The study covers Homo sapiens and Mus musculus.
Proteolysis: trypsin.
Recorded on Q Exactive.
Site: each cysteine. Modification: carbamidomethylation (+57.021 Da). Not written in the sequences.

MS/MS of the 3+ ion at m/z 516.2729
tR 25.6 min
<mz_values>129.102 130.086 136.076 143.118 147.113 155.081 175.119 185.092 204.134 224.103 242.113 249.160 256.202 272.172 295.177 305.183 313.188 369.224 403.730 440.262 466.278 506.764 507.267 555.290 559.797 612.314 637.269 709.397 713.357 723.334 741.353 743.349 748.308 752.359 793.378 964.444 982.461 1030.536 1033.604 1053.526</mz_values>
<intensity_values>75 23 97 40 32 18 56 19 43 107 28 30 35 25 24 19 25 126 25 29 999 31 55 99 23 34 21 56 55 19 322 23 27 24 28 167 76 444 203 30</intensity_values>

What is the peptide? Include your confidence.
* RPSVN(+0.98)GEPGSVPPPR [99%]

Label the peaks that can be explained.
y1: 175.12
y2: 272.17
y3: 369.22
y4: 466.28
y7: 709.40
y8++: 403.73
b4: 440.26
b5: 555.29
b6: 612.31
b7: 741.35
b10: 982.46
b10-H2O: 964.44
a7: 713.36
internal PG: 155.08
internal PS: 185.09
internal PGS-H2O: 224.10
internal PGS: 242.11